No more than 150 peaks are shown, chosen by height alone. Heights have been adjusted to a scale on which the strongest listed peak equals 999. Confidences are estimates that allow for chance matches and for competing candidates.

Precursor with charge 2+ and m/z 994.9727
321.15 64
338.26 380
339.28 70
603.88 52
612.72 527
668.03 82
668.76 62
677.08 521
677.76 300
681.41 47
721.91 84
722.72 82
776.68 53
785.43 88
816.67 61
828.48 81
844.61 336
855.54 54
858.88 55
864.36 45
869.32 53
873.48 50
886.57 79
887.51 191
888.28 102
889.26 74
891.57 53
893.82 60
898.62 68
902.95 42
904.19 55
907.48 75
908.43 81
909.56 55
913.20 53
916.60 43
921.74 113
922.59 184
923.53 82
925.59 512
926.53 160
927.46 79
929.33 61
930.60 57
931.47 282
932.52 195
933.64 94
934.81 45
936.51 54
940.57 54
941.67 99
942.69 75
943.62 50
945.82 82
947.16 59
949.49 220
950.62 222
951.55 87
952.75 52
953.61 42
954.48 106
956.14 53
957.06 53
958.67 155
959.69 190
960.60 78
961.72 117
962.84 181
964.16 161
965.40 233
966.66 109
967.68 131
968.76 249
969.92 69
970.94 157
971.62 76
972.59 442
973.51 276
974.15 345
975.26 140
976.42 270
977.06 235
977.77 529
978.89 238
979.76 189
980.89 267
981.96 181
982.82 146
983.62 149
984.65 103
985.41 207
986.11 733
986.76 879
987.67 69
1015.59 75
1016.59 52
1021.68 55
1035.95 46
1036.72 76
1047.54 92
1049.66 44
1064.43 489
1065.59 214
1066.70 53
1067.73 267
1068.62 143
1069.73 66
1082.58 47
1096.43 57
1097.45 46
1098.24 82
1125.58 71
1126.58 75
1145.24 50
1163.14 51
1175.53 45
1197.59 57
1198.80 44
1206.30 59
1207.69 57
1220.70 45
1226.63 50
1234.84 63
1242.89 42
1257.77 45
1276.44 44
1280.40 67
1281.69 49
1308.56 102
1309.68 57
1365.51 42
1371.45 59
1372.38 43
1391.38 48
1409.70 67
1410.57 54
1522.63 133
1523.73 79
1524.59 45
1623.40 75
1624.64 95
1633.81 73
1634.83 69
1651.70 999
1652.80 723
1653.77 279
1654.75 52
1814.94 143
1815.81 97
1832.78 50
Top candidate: (+42.01)-SGFSSEERAAPFTLEYR
Match probability: 0.99
Modifications: acetylation on the N-terminus
Chemical formula: C88H129N23O30
Calculated monoisotopic mass: 1987.9276 Da
Backbone bonds with an ion: 10 of 16
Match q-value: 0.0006
From protein: Inorganic pyrophosphatase (Ppa1, Q9D819)
Precursor neutral mass: 1987.931 Da
Residues whose order the peaks leave open: S1-E6
Fragment assignments: y2-NH3+ 321.15 | y2+ 338.26 | y10++ 612.72 | y11++ 677.08 | y5+ 681.41 | y6+ 828.48 | y7-H2O+ 907.48 | b8+ 922.59 | b8+ isotope 923.53 | y7+ 925.59 | y7+ isotope 926.53 | b9-NH3+ 976.42 | precursor-H2O++ 986.11 | b10-NH3+ 1047.54 | y9-H2O+ 1049.66 | b10+ 1064.43 | b10+ isotope 1065.59 | y9+ 1067.73 | y9+ isotope 1068.62 | b12+ 1308.56 | b12+ isotope 1309.68 | b13+ 1409.70 | b13+ isotope 1410.57 | b14+ 1522.63 | b14+ isotope 1523.73 | b15-H2O+ 1633.81 | b15+ 1651.70 | b15+ isotope 1652.80 | b16+ 1814.94 | b16+ isotope 1815.81

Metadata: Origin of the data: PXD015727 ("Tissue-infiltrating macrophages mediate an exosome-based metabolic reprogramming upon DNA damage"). The material is from Mus musculus. Sample conditions: run type: fraction series; material: bone marrow-derived macrophage conditioned medium; medium: serum-free medium; time: 24 hours culture; extract: SDS-PAGE gel slices, in-gel trypsin digest. Digest: trypsin. Instrument | LTQ Orbitrap. MS2 resolution: low (0.5 m/z tolerance).